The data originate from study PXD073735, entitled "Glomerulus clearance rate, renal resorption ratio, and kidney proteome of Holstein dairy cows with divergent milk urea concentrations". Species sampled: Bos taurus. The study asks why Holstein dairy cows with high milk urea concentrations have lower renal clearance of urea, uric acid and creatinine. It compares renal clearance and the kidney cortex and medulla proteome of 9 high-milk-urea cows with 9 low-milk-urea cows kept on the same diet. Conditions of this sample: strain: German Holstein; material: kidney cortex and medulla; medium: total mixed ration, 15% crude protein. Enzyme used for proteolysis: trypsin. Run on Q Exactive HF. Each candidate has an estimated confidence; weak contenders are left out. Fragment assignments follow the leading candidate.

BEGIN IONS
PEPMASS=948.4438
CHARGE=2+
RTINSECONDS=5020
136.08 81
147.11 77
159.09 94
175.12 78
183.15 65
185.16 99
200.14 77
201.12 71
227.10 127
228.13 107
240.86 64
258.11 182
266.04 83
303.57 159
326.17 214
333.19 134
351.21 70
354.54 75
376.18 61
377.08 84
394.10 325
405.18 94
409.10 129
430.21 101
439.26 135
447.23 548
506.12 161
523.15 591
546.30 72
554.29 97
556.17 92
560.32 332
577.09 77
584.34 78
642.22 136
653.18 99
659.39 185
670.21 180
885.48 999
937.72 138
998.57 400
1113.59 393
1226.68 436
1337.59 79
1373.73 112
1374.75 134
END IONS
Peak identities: y1 = 147.11, y2 = 333.19, y3 = 447.23, y4 = 560.32, y5 = 659.39, y7 = 885.48, y8 = 998.57, y9 = 1113.59, y10 = 1226.68, y11 = 1373.73, b2 = 266.04, b3 = 394.10, b4 = 523.15, b5 = 670.21, y3-NH3 = 430.21, b3-NH3 = 377.08, b4-NH3 = 506.12, b5-NH3 = 653.18, a5 = 642.22, int. IN-CO = 200.14, int. PE = 227.10, int. IN = 228.13, int. QE = 258.11, int. DLP = 326.17, int. QEF = 405.18, int. C(+47.98)QE = 409.10, int. C(+47.98)QEF = 556.17, W immonium = 159.09
Top hit: NC(+47.98)QEFLDLPEVINWK
Reliability: 0.90
Mods: trioxidation on C2; Chemical formula: C84H126N20O28S; Theoretical neutral mass: 1894.8771 Da; Mass error: -2.1 ppm; Intensity explained: 80%; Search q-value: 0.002; Observed mass: 1894.873 Da; Residues the ladder does not order: N1-C2, P9-E10